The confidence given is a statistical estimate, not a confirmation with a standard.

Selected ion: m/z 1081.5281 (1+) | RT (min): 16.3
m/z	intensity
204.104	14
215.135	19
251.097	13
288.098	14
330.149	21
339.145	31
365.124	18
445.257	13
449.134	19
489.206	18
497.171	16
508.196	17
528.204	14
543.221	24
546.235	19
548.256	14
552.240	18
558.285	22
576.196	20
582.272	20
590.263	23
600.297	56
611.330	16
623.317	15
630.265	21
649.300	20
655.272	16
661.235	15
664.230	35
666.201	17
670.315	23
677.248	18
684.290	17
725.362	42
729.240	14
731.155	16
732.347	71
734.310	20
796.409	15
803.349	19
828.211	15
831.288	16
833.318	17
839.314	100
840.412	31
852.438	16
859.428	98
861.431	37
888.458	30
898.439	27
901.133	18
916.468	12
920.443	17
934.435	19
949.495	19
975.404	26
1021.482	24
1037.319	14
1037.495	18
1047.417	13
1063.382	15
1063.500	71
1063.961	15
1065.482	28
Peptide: ELNDKMKGF, 99%
Chemical formula: C47H76N12O15S
Calculated monoisotopic mass: 1080.5274 Da
Explained intensity: 26%
Bonds covered: 4 of 8
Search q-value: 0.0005
Observed mass: 1080.521 Da
Order taken from the database: E1-N3, D4-K5, M6-K7
Peak annotations: a2 (215.135); internal KMKG (445.257); internal NDKM (489.206); b5-H2O (582.272); b5 (600.297); y6 (725.362); b7 (859.428); a8 (888.458); b8-H2O (898.439); b8 (916.468); parent-H2O (1063.500)

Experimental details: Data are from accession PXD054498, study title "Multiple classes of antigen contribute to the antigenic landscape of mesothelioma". The sample analysed here came from Homo sapiens. Pleural effusion cells lysed; HLA class I complexes immunoprecipitated with W6/32 on Protein A resin, eluted with 10% acetic acid, filtered through a 5 kDa cutoff; Evosep One Whisper 20 SPD, timsTOF Pro 2 DDA with iRT peptides. The sample: material: pleural effusion cells; clinical group: epithelioid malignant pleural mesothelioma; extract: HLA class I peptides (W6/32 immunoprecipitation). The peptides were analyzed without enzymatic digestion. The instrument used was Bruker Daltonics timsTOF series.